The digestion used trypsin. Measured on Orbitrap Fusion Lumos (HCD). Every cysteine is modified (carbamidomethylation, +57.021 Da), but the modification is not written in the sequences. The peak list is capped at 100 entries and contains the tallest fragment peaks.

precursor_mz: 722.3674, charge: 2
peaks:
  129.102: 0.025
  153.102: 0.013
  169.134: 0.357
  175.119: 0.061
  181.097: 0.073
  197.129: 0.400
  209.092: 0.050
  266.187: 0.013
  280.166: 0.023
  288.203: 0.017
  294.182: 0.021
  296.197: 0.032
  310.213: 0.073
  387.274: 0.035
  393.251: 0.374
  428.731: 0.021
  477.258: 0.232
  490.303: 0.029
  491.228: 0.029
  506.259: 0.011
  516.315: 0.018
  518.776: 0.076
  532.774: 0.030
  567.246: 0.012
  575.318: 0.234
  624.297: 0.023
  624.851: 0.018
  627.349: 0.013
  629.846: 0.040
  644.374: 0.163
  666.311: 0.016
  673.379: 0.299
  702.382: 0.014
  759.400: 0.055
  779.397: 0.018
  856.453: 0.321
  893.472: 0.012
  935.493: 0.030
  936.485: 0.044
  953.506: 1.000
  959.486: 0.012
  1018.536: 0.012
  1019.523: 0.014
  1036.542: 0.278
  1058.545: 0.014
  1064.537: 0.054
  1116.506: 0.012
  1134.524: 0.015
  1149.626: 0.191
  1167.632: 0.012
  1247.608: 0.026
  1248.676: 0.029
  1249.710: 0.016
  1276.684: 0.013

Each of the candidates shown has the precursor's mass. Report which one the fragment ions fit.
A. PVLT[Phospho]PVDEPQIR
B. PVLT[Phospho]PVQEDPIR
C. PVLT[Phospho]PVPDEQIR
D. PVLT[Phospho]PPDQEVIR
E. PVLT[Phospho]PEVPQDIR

Option D. How many b and y ions does each candidate match? 12 for A, 12 for B, 12 for C, 15 for D and 12 for E.

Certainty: 0.99
Peak labels:
  953.51 y8
  197.13 b2
  393.25 b4-H3PO4
  169.13 a2
  856.45 y7
  673.38 p-H3PO4^2+
  1036.54 y9-H3PO4
  575.32 y10-H3PO4^2+
  477.26 y8^2+
  1149.63 y10-H3PO4
  644.37 y5
  518.78 y9-H3PO4^2+
  310.21 b3
  175.12 y1
  759.40 y6
  936.49 y8-NH3
  387.27 y3
  935.49 y8-H2O
  490.30 b5-H3PO4
  491.23 b4
  1247.61 y10
  428.73 y7^2+
  624.85 y11-H3PO4^2+
  516.32 y4
  288.20 y2
  666.31 internal PPDQEV
  1134.52 y9
  1058.55 b10-H3PO4
  702.38 b7-H3PO4
  627.35 y5-NH3
  959.49 b9-H3PO4
  567.25 internal PPDQE
  1116.51 y9-H2O